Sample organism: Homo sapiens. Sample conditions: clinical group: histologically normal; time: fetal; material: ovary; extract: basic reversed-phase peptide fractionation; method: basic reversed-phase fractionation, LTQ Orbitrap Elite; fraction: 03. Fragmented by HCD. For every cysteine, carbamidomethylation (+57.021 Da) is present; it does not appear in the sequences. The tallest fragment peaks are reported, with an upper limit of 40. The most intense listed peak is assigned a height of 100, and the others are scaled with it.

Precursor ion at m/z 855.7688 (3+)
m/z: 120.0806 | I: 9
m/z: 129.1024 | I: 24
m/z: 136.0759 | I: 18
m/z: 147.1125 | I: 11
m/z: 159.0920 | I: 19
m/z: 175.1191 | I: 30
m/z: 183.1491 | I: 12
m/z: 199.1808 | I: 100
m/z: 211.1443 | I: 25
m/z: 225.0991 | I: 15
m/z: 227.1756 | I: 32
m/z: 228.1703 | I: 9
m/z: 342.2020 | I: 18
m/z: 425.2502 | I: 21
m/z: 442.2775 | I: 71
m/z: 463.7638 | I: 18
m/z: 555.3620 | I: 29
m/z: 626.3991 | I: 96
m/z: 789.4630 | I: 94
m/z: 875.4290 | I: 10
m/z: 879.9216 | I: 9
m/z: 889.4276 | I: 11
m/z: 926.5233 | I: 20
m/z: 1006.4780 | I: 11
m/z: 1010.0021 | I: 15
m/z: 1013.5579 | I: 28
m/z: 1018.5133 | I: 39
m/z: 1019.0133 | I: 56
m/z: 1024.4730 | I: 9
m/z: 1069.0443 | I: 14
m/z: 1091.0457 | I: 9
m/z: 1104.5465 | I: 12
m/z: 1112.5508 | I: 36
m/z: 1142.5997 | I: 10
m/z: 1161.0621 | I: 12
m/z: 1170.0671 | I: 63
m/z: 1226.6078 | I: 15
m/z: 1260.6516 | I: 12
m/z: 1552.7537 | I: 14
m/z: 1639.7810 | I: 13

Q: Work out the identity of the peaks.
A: 136.0759 = Imm-Y | 159.0920 = Imm-W | 175.1191 = y1 | 183.1491 = int. LP-CO | 199.1808 = a2 | 211.1443 = int. LP | 225.0991 = int. SH | 227.1756 = b2 | 342.2020 = b3 | 425.2502 = y4-NH3 | 442.2775 = y4 | 463.7638 = y8++ | 555.3620 = y5 | 626.3991 = y6 | 789.4630 = y7 | 879.9216 = b14-H2O++ | 926.5233 = y8 | 1010.0021 = y16-NH3++ | 1013.5579 = y9 | 1018.5133 = y16++ | 1019.0133 = y16++ isotope | 1069.0443 = y17++ | 1112.5508 = y18++ | 1142.5997 = y10 | 1161.0621 = y19-H2O++ | 1170.0671 = y19++ | 1226.6078 = y20++ | 1552.7537 = b12 | 1639.7810 = b13

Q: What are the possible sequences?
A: LIDSTPYRQWYESHYALPLGR
Assignment confidence: 0.99

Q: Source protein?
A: Small ribosomal subunit protein eS8 (RPS8, P62241), residues 103 to 123.

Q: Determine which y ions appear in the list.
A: y1, y4, y5, y6, y7, y8, y9, y10, y16, y17, y18, y19 and y20.

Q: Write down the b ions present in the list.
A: b2, b3, b12 and b13.